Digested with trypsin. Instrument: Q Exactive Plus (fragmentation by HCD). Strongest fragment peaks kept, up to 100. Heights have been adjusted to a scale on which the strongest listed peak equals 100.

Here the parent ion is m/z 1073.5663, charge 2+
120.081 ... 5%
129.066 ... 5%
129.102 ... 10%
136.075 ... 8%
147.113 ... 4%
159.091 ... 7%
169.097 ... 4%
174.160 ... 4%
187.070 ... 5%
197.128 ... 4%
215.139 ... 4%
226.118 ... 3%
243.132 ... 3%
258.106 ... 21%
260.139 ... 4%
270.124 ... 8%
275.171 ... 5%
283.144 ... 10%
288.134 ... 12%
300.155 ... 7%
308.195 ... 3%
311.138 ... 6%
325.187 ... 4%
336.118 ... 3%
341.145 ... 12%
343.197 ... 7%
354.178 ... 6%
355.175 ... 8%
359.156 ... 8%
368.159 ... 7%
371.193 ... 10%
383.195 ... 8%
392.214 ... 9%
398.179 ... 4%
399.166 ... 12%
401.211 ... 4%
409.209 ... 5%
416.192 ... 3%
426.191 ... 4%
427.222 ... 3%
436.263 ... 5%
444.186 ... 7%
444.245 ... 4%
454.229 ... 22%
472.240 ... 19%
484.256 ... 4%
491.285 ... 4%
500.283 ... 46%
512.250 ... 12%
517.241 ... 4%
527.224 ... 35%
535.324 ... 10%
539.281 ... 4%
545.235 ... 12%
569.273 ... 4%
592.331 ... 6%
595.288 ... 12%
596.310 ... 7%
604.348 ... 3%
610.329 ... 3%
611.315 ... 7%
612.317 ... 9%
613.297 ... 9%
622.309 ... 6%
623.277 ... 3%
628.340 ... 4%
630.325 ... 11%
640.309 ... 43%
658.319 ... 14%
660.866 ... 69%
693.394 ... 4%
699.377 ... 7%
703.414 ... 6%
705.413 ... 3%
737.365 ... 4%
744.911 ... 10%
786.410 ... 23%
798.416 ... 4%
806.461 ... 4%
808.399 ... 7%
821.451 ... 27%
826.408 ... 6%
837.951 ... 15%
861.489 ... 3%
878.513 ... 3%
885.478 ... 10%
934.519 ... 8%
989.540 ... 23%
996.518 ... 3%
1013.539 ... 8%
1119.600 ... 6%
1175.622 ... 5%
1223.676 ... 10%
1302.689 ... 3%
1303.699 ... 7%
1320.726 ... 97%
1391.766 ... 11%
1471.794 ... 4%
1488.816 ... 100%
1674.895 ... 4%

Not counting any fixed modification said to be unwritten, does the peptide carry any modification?
No modifications to list.

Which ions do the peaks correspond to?
147.113 -> y1, 275.171 -> y2, 500.283 -> y4, 628.340 -> y5, 699.377 -> y6, 786.410 -> y7, 885.478 -> y8, 1013.539 -> y9, 1223.676 -> y11, 1320.726 -> y12, 660.866 -> y12++, 1391.766 -> y13, 1488.816 -> y14, 744.911 -> y14++, 1674.895 -> y15, 837.951 -> y15++, 129.066 -> b2, 258.106 -> b3, 371.193 -> b4, 472.240 -> b5, 658.319 -> b6, 826.408 -> b8, 129.102 -> y1-H2O, 611.315 -> y5-NH3, 996.518 -> y9-NH3, 1303.699 -> y12-NH3, 1471.794 -> y14-NH3, 454.229 -> b5-H2O, 640.309 -> b6-H2O, 737.365 -> b7-H2O, 808.399 -> b8-H2O, 343.197 -> a4, 444.245 -> a5, 630.325 -> a6, 798.416 -> a8, 169.097 -> int(PA), 187.070 -> int(GE), 197.128 -> int(IT-H2O), 215.139 -> int(IT), 226.118 -> int(QP), 243.132 -> int(EI), 260.139 -> int(TW-CO), 270.124 -> int(TW-H2O), 288.134 -> int(TW), 300.155 -> int(GEI), 308.195 -> int(PPI), 354.178 -> int(QPQ), 355.175 -> int(WPA), 535.324 -> int(PPIQV), 604.348 -> int(PAPPIQ), 159.091 -> imm W

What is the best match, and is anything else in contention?
AGEITWPAPPIQVSAQPQQK
ID confidence: confident, 99%